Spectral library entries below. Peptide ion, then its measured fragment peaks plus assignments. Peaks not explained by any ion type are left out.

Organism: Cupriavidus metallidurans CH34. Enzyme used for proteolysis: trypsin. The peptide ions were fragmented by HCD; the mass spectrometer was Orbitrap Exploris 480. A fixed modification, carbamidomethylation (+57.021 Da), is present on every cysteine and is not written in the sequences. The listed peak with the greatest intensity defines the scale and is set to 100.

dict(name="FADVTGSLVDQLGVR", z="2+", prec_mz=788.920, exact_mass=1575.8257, peakList=[(175.1185,91,"y1"),(219.1105,29,"b2"),(334.1402,83,"b3"),(572.3488,33,"y5"),(687.3671,29,"y6"),(1043.5638,88,"y10"),(1144.6328,100,"y11")])
How sure: 99%

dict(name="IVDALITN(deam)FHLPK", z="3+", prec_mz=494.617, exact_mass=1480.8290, peakList=[(185.1647,100,"a2"),(213.1608,28,"b2"),(244.1643,38,"y2"),(286.1396,31,"internal VDA"),(300.1548,41,"internal DAL"),(328.1833,8,"b3"),(357.2506,8,"y3"),(398.2186,12,"internal FHL"),(399.2242,13,"b4"),(400.1631,17,"internal N(deam)FH"),(501.2113,16,"internal TN(deam)FH"),(513.2475,16,"internal N(deam)FHL"),(641.3774,13,"y5"),(756.4056,13,"y6"),(857.4537,45,"y7")])
How sure: 99%